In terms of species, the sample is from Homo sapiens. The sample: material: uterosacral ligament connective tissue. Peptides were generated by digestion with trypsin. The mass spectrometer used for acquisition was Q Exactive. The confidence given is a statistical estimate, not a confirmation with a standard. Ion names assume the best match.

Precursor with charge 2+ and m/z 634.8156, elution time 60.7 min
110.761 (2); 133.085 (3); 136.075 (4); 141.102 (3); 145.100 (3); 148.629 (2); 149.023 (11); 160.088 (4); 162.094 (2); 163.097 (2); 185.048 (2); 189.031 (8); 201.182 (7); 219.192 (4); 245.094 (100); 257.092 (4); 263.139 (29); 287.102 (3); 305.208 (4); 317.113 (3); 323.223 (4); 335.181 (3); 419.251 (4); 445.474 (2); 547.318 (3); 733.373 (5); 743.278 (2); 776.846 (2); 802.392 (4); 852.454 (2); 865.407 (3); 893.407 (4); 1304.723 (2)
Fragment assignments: 263.139 y2, 419.251 b1, 547.318 b2, 733.373 b4, 893.407 b5, 865.407 a5
Best hit: [iTRAQ8plex]-NQADC[Carbamidomethyl]IPF - 0.99
Formula: C48[13C]7H85N14[15N]O17S
Theoretical neutral mass: 1267.6174 Da
Intensity explained: 20%
Bonds covered: 5 of 7
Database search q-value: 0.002
Taxon: Homo sapiens
Residues whose order the peaks leave open: A3-D4, P7-F8